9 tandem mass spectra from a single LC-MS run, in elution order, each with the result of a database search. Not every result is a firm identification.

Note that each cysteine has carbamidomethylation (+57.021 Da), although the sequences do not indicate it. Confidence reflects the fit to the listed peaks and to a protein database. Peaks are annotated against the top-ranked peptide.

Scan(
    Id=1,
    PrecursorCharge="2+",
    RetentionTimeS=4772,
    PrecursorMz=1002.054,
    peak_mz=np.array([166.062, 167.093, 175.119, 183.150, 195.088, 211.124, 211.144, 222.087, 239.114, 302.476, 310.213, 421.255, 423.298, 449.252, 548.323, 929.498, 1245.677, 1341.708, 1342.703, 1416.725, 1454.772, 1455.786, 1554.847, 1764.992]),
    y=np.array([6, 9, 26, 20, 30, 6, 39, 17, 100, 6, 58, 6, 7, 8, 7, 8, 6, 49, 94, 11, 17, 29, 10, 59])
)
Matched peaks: y1 (175.119) | b2 (239.114) | int. PIV (310.213) | a4 (421.255) | int. PIVL (423.298) | b4 (449.252) | b5 (548.323) | y9 (929.498) | y13 (1341.708) | y13 isotope (1342.703) | y14 (1454.772) | y14 isotope (1455.786)
Possible identities:
1. THPIVLPTVDVAELGVADR picked at isotope +1	0.90
Modified residues: none; Bonds covered: 6 of 18; Stretches of unproven order: T1-H2, P3-I4, P7-D10, V11-D18

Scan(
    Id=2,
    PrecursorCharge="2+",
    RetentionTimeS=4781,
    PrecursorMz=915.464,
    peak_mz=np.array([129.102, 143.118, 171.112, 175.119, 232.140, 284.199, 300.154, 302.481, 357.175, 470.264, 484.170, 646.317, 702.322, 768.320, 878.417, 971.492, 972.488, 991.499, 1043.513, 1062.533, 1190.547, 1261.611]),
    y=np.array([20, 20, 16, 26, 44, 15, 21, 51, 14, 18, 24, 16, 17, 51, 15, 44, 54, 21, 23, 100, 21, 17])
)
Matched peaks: a2 (143.118) | b2 (171.112) | y1 (175.119) | y2 (232.140) | b3 (284.199) | int. IAD (300.154) | int. ADVA (357.175) | b5 (470.264) | y6 (646.317) | y9 (971.492) | y9 isotope (972.488)
Possible identities:
1. AVIADVAM(ox)APIDLADDGR picked at isotope +1	0.90
Modified residues: oxidation on M8; Bonds covered: 7 of 17; Stretches of unproven order: A1-V2, A4-D5, V6-A9, P10-D12, L13-D16

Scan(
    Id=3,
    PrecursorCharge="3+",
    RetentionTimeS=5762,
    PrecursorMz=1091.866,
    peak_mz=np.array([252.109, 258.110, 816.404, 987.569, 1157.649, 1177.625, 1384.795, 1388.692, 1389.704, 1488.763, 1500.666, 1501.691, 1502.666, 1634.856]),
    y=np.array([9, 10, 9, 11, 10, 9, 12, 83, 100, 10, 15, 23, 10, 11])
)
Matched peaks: y7 (816.404) | y10 (1177.625) | y12 (1388.692) | y12 isotope (1389.704) | b14 (1500.666) | y14 (1634.856)
Possible identities:
1. IATADFAHVDVMDNHFVPNLTFGPQMVER picked at isotope +2	0.55

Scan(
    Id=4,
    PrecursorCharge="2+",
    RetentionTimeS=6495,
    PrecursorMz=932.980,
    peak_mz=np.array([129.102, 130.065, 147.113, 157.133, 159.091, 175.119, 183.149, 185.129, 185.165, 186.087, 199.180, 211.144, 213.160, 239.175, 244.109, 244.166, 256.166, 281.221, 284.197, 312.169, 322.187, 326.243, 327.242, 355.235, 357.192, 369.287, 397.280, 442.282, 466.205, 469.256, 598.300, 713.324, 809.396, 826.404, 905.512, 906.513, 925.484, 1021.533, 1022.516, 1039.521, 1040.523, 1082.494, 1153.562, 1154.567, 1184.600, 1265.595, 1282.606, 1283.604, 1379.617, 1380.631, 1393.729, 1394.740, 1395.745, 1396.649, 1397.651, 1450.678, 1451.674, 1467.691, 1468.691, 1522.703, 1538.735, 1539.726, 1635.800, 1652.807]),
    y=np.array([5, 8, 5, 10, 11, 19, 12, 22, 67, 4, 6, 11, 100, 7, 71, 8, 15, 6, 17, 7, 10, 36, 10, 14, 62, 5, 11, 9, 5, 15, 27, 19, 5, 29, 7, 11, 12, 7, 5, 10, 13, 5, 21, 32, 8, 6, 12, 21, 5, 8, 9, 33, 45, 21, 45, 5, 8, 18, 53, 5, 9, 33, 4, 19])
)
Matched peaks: int. LA-CO (157.133) | y1 (175.119) | int. LA (185.129) | a2 (185.165) | b2 (213.160) | int. LAA (256.166) | int. VLA (284.197) | y2 (322.187) | b3 (326.243) | int. VLAA (355.235) | a4 (369.287) | b4 (397.280) | y3 (469.256) | y4 (598.300) | y5 (713.324) | b8-NH3 (809.396) | y6 (826.404) | y7 (925.484) | b10-H2O (1021.533) | b10-NH3 (1022.516) | y8 (1039.521) | y9 (1153.562) | y10-NH3 (1265.595) | y10 (1282.606) | y11-H2O (1379.617) | y11-H2O isotope (1380.631) | y12-H2O (1450.678) | y12-H2O isotope (1451.674) | y13 (1539.726) | y14 (1652.807)
Possible identities:
1. LVLAAN(deam)ENNVLDEFFR	0.70
2. LVLAANENNVLDEFFR picked at isotope +1	0.20

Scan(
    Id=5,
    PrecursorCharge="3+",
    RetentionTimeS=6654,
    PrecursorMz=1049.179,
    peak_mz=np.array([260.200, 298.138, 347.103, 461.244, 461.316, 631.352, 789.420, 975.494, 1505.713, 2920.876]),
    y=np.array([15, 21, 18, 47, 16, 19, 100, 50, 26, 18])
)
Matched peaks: int. ACD (347.103) | y4 (461.244) | y6 (631.352) | y8 (789.420) | y9 (975.494) | y14 (1505.713)
Possible identities:
1. SVPVAGGMGGGSADAAAALVACDALWGTGLSQAR picked at isotope +1	0.60

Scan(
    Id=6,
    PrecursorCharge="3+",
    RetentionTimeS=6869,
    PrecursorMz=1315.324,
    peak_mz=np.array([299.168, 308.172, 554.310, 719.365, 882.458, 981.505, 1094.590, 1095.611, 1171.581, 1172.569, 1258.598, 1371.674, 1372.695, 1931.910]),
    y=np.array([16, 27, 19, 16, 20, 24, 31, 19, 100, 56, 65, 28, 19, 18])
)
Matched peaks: b3 (308.172) | b5 (554.310) | b8 (882.458) | b9 (981.505) | b10 (1094.590) | y10 (1171.581) | y11 (1258.598) | y12 (1371.674)
Possible identities:
1. IGHFVEAQVLQELGVDYIDESEVLSPADYVNHIDK picked at isotope +2	0.60

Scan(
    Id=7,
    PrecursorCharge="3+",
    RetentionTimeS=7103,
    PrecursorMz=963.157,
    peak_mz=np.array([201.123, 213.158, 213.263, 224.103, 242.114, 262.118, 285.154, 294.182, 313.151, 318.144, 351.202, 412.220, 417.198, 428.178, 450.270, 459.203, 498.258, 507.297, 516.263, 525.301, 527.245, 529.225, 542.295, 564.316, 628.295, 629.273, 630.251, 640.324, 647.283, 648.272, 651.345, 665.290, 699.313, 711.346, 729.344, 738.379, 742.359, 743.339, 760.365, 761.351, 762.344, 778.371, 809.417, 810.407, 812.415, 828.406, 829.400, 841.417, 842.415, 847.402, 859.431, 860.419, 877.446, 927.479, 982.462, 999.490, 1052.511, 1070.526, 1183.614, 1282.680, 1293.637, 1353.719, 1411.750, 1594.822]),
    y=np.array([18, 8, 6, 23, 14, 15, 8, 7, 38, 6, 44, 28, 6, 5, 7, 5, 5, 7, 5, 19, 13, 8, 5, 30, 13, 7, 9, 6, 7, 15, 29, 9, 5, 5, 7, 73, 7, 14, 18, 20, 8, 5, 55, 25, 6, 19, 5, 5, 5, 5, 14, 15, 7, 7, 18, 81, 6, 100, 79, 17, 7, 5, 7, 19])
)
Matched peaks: int. SI (201.123) | int. IV (213.158) | int. PSG-H2O (224.103) | int. PSG (242.114) | int. FN (262.118) | y2 (294.182) | int. PSGA (313.151) | b3-H2O (318.144) | y3 (351.202) | int. PSGAV (412.220) | int. SITD (417.198) | y4 (450.270) | y5 (507.297) | int. PSGAVI (525.301) | y6 (564.316) | b6-H2O (647.283) | y7 (651.345) | b6 (665.290) | y8 (738.379) | b7-H2O (760.365) | b7-NH3 (761.351) | b7 (778.371) | y9 (809.417) | b8-H2O (859.431) | b8-NH3 (860.419) | b8 (877.446) | y10-NH3 (982.462) | y10 (999.490) | y11-H2O (1052.511) | y11 (1070.526) | y12 (1183.614) | y13 (1282.680) | b12 (1293.637) | y14 (1353.719) | y17 (1594.822)
Possible identities:
1. STFNNTIVSITDPSGAVIAW(kyn)ASSGGVGFK	0.90
Modified residues: oxidation to kynurenine on W20; Bonds covered: 17 of 28; Stretches of unproven order: S1-T6, S9-D12, P13-G15, F28-K29

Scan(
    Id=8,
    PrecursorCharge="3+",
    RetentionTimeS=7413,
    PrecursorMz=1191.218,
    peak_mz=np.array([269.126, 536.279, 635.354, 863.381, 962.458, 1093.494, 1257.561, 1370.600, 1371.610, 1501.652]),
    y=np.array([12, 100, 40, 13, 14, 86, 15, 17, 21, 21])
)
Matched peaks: y4 (536.279) | y5 (635.354) | b7 (863.381) | b8 (962.458) | y9 (1093.494) | y11 (1370.600) | y11 isotope (1371.610)
Possible identities:
1. TLDFEQEVLSVGDFQGTSVM(ox)NYPDMDVPYTR picked at isotope +2	0.55

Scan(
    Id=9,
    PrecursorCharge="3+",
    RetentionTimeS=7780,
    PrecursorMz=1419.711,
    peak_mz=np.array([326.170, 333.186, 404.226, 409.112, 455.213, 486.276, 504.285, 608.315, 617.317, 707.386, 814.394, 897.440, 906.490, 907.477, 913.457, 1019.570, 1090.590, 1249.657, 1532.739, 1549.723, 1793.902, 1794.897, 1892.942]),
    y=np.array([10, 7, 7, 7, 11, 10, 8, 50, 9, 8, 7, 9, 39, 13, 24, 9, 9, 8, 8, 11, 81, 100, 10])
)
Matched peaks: b6 (608.315) | y16++ (897.440) | y16 (1793.902) | y16 isotope (1794.897) | y17 (1892.942)
Possible identities:
1. RHTAAAMVQSAFTAPHVTVFHTVDVTAAM(ox)ELVSSLRDDR picked at isotope +3	0.35
2. RHTAAAM(ox)VQSAFTAPHVTVFHTVDVTAAMELVSSLRDDR picked at isotope +3	0.20
3. RHTAAAMVQ(deam)SAFTAPHVTVFHTVDVTAAM(ox)ELVSSLRDDR picked at isotope +2	0.05

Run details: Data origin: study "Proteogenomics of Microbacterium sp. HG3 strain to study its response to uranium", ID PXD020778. The material is from Microbacterium sp. Experimental condition: strain: HG3. The proteins underwent trypsin digestion. For these measurements the instrument was Q Exactive HF.